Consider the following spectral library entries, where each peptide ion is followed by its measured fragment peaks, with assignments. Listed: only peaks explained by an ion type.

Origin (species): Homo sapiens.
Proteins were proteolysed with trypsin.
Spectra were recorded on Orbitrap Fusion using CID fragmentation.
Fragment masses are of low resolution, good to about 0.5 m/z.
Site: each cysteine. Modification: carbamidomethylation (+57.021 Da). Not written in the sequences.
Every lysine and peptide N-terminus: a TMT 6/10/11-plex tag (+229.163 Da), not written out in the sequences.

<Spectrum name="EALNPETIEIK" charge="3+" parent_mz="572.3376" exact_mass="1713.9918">
<MZ>376.21 377.21 416.83 489.29 490.28 492.81 540.36 549.30 566.40 613.87 618.34 619.35 657.29 658.16 670.48 731.41 832.46 984.48</MZ>
<h>0.585 0.076 0.027 0.358 0.076 0.083 0.528 0.212 0.294 0.751 0.229 0.047 0.082 0.020 1.000 0.044 0.028 0.046</h>
<ion>"y(1)" "y(1) 13C" "y(5)^2" "y(2)" "y(2) 13C" "b(7)^2" "b(8)-H2O^2" "b(8)^2" "precursor-H2O^3" "b(9)^2" "y(3)" "y(3) 13C" "b(4)" "b(4) 13C" "b(10)^2" "y(4)" "y(5)" "b(7)"</ion>
</Spectrum>
ID confidence: secure, 99%